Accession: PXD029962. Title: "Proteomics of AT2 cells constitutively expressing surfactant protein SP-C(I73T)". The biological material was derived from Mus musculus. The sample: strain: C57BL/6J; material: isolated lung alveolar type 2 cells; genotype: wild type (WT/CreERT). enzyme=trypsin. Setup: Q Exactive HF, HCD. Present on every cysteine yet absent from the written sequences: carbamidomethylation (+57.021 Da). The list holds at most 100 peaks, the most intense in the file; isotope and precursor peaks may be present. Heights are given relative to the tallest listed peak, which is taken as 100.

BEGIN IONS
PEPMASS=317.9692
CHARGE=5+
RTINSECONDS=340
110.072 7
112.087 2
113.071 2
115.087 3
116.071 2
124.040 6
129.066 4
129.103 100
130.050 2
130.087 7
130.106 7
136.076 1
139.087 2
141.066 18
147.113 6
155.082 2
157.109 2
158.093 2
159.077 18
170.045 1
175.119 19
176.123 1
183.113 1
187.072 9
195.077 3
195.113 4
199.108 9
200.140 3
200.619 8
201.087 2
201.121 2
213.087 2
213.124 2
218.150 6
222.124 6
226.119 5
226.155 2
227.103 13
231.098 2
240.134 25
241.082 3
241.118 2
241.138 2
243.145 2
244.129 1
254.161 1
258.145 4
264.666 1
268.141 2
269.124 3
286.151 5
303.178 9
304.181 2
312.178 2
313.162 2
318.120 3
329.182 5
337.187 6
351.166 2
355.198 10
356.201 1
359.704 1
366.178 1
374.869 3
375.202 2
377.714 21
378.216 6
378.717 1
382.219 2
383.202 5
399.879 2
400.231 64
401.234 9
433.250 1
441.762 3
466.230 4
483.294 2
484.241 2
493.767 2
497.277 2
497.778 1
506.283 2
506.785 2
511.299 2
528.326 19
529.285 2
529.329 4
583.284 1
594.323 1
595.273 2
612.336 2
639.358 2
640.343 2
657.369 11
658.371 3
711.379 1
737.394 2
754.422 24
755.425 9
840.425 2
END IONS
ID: AAKEEAERPEKEAK
Probability correct: 0.90
PTMs: none
Elemental formula: C66H112N20O25
Precursor mass error: -0.7 ppm
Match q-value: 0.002
Source protein: Glucosidase 2 subunit beta (Prkcsh, O08795)
Residues: 178-191
Taxon: Mus musculus
Neutral mass: 1584.810 Da
Residues whose order the peaks leave open: A1-E5, E7-E12
Peak labels:
* 147.11 = y1
* 218.15 = y2
* 493.77 = y8^2
* 529.29 = y9^2
* 129.10 = y1-H2O
* 130.09 = y1-NH3
* 200.14 = y2-H2O
* 329.18 = y3-H2O
* 115.09 = a2
* 112.09 = Imm-R-NH3
* 130.11 = y1-H2O 13C
Likely co-fragmented peptide: AGEEKPEKPQR (4+), giving b2 129.07, y1 175.12, y2 303.18, y3 400.23, y4 528.33, y5 657.37, y6 754.42